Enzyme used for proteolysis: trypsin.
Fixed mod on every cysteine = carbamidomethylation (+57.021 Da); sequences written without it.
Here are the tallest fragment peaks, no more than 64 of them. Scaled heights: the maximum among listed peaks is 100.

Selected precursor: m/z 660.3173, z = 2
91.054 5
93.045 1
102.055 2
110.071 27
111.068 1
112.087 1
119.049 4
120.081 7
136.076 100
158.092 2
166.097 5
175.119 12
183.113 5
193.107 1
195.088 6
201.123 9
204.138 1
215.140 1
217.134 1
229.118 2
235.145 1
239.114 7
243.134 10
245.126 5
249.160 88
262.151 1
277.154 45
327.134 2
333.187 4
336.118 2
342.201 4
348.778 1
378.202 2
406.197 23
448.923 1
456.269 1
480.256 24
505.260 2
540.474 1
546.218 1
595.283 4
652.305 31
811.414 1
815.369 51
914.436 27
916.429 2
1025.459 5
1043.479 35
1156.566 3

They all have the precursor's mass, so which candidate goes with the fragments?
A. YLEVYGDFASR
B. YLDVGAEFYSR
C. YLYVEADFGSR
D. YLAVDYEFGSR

Best fit: A
Series b and y, matched ions: 13 for A, 5 for B, 6 for C and 6 for D.

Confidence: confident
Fragment matches: imm(Y) = 136.076, a2 = 249.160, y7 = 815.369, b2 = 277.154, y9 = 1043.479, y6 = 652.305, y8 = 914.436, y4 = 480.256, b3 = 406.197, y1 = 175.119, internal LE = 243.134, internal EV-CO = 201.123, imm(F) = 120.081, y9-H2O = 1025.459, y2-NH3 = 245.126, y5 = 595.283, y3 = 333.187, internal LEV = 342.201, y10 = 1156.566, a3 = 378.202, imm(E) = 102.055, internal EV = 229.118, b4 = 505.260, internal YGD = 336.118, y1-NH3 = 158.092, y2 = 262.151, imm(R-NH3) = 112.087, internal LE-CO = 215.140